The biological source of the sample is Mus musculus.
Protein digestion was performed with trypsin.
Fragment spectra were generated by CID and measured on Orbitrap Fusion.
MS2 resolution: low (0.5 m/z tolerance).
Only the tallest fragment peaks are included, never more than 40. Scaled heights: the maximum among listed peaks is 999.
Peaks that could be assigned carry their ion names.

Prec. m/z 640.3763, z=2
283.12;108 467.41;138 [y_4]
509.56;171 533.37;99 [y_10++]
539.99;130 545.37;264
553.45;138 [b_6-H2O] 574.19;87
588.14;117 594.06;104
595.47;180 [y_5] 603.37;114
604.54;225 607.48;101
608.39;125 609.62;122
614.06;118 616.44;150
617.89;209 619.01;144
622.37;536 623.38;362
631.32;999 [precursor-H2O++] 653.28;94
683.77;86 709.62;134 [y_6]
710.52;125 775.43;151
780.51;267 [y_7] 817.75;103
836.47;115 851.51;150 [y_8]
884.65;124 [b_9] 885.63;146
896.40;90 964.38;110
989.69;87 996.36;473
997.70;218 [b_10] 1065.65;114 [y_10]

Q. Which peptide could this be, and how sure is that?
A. TLTLAANQALQK(+8.01) (0.99)

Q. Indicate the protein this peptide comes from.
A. BC094435 protein (BC094435, Q0VGN5), residues 246 to 257 (not unique: other genes encoding it, 3).